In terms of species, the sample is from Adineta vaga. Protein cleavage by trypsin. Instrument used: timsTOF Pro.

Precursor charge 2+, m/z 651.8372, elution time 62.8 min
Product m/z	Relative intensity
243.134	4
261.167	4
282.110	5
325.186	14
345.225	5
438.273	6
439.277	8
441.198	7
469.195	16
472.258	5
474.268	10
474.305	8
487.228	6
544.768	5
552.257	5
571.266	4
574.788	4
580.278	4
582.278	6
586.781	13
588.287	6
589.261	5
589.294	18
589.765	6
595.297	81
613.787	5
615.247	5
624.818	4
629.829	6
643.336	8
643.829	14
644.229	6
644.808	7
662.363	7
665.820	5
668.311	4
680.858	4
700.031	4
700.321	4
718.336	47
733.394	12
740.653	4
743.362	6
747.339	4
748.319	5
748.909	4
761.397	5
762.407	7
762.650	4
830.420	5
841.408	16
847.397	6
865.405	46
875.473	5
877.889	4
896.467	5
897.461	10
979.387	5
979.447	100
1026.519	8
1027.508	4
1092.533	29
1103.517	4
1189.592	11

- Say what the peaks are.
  {"345.225": "y3+", "474.268": "y4+", "589.294": "y5+", "718.336": "y6+", "865.405": "y7+", "979.447": "y8+", "1092.533": "y9+", "1189.592": "y10+", "595.297": "y10++", "438.273": "b4+", "700.321": "y6-H2O+", "847.397": "y7-H2O+", "586.781": "y10-NH3++", "243.134": "int EI", "325.186": "int PIN", "472.258": "int PINF"}

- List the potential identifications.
  LPINFEDEIGR [confident]